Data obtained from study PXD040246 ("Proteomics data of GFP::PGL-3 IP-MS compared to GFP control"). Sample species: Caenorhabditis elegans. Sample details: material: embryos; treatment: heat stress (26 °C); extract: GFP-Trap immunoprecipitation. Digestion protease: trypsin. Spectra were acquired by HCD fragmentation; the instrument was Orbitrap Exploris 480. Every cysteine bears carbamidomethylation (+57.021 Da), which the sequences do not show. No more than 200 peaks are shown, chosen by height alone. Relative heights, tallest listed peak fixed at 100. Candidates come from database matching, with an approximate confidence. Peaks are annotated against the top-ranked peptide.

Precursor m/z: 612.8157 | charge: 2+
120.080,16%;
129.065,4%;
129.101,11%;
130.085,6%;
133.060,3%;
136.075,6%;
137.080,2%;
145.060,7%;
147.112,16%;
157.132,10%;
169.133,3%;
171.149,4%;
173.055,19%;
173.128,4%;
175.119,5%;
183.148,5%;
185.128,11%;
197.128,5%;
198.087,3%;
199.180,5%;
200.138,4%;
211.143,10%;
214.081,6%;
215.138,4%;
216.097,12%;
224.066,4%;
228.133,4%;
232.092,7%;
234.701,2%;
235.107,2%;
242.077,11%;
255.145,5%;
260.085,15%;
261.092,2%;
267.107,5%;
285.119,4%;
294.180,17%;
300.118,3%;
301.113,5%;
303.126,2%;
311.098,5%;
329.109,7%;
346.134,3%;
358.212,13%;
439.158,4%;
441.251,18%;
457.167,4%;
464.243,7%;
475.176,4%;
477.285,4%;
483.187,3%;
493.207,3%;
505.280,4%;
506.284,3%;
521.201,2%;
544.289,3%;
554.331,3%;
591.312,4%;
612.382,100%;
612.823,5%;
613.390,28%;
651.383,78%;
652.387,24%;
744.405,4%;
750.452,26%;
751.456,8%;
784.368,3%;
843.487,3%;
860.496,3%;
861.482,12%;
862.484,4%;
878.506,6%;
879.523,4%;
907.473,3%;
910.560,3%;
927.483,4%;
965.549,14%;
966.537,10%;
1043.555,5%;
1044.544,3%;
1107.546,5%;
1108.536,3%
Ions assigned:
120.080 F immonium
129.101 y1-H2O
130.085 y1-NH3
145.060 a2
147.112 y1
169.133 int VP-CO
173.055 b2
183.148 int PL-CO
197.128 int VP
198.087 int SQ-H2O
200.138 int QV-CO
211.143 int PL
216.097 int SQ
228.133 int QV
232.092 a3
242.077 b3-H2O
260.085 b3
294.180 y2
329.109 b4-H2O
358.212 int PLF
441.251 y3
457.167 b5-H2O
475.176 b5
505.280 int PLFF
554.331 y4
651.383 y5
652.387 y5 M+1
750.452 y6
751.456 y6 M+1
861.482 y7-NH3
862.484 y7-NH3 M+1
878.506 y7
965.549 y8
ID: DGSSQVPLFFK [99%]
Modified residues: none; Monoisotopic mass: 1223.6186 Da; Precursor mass error: -1.5 ppm; Matched intensity: 55%; Backbone bonds with an ion: 9 of 10; Source protein: TBC1 domain family member 15 (tbc-14, A0A164D380); Position in protein: 145-155; Order taken from the database: D1-G2